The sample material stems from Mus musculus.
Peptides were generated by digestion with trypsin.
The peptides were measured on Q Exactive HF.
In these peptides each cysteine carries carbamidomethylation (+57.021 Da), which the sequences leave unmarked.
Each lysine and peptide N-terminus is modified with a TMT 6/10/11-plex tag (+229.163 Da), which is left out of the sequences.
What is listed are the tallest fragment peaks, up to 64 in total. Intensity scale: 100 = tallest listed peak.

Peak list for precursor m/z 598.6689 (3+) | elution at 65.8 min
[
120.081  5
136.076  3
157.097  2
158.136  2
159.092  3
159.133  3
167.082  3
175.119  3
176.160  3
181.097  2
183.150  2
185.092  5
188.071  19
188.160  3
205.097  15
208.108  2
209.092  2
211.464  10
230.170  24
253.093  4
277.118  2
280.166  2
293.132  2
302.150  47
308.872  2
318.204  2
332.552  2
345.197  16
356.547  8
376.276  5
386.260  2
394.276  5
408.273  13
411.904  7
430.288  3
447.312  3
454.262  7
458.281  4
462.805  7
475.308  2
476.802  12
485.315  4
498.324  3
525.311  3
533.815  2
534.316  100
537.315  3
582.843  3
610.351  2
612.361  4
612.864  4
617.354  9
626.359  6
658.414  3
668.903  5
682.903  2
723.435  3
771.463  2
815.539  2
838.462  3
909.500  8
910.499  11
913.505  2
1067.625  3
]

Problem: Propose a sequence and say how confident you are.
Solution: DIKHDPSLQPW
Chance of being right: 99%

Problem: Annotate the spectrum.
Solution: 157.097 -> internal-PS-CO, 159.092 -> imm. W, 167.082 -> internal-PS-H2O, 185.092 -> internal-PS, 205.097 -> y(1), 230.170 -> cleaved tag, 253.093 -> internal-HD, 302.150 -> y(2), 345.197 -> b(1), 408.273 -> b(3)++, 430.288 -> a(2), 458.281 -> b(2), 476.802 -> b(4)++, 525.311 -> b(5)-H2O++, 534.316 -> b(5)++, 582.843 -> b(6)++, 610.351 -> internal-KHD, 617.354 -> b(7)-H2O++, 626.359 -> b(7)++, 682.903 -> b(8)++, 723.435 -> internal-IKHD, 815.539 -> b(3), 1067.625 -> b(5)

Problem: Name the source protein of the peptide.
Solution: Carbonic anhydrase 3 (Ca3, P16015), residues 37 to 47.